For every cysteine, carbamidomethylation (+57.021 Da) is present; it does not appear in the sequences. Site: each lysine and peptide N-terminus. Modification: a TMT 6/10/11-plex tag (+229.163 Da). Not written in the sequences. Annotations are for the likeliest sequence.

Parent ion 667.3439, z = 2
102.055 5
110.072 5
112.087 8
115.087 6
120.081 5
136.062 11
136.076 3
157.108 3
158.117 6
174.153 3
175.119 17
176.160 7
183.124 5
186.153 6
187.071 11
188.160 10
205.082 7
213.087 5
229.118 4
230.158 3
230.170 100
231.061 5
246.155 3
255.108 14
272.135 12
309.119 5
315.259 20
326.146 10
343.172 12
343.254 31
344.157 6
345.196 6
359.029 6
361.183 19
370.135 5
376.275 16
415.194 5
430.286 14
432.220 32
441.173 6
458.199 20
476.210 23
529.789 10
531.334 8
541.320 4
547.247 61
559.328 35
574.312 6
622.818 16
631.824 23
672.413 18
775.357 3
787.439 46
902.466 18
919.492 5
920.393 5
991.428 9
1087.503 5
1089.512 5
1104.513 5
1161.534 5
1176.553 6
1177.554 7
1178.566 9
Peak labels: 205.082 (y2); 432.220 (y4); 547.247 (y5); 775.357 (y7); 991.428 (y9); 343.254 (b1); 430.286 (b2); 559.328 (b3); 672.413 (b4); 787.439 (b5); 902.466 (b6); 529.789 (b7²⁺); 622.818 (b9²⁺); 187.071 (y2-H2O); 415.194 (y4-NH3); 541.320 (b3-H2O); 315.259 (a1); 531.334 (a3); 229.118 (int(LD)); 231.061 (int(DD)); 272.135 (int(DR)); 343.172 (int(DRA)); 458.199 (int(DDRA)); 102.055 (immonium E); 112.087 (immonium R-NH3); 230.170 (cleaved tag)
Candidates, best first:
1) LSELDDRADA, probability 99%
Monoisotopic mass: 1332.6724 Da; Explained intensity: 64%; Bonds covered: 9 of 9; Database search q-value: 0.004; Neutral mass: 1332.673 Da; Cleavage: one end was not made by the enzyme; Stretches of unproven order: none

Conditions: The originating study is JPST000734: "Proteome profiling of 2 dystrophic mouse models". The sample was prepared from Mus musculus. Experimental condition: strain: C57BL/6 background; material: tibialis anterior muscle; health: mixed: healthy and Duchenne muscular dystrophy models; time: 16 weeks of age; multiplexed genotypes: wild type, mdx, mdx52 (3 mice each); fraction: IEF fraction 07. Peptides were generated by digestion with trypsin. Tandem mass spectra were obtained on Q Exactive by means of HCD fragmentation.